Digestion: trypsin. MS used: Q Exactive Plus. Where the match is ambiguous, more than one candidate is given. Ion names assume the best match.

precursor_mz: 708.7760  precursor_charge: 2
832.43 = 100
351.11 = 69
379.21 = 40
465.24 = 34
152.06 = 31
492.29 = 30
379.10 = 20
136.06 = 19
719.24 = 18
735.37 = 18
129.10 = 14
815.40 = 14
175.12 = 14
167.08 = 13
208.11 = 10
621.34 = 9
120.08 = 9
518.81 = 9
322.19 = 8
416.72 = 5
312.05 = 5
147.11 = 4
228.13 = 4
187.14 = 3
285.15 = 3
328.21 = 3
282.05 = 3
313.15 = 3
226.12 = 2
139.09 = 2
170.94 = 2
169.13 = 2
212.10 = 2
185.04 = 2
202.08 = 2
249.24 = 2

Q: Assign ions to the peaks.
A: 175.12: y1, 322.19: y2, 379.21: y3, 492.29: y4, 621.34: y5, 735.37: y6, 832.43: y7, 416.72: y7++, 465.24: y8++, 815.40: y7-NH3, 212.10: internal PN, 120.08: immonium F

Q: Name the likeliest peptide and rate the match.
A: C(cam)C(cam)S(ph)PPNELGFR - 0.99

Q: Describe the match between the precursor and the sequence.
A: Compared with the calculated m/z (708.7754), the error amounts to +0.8 ppm.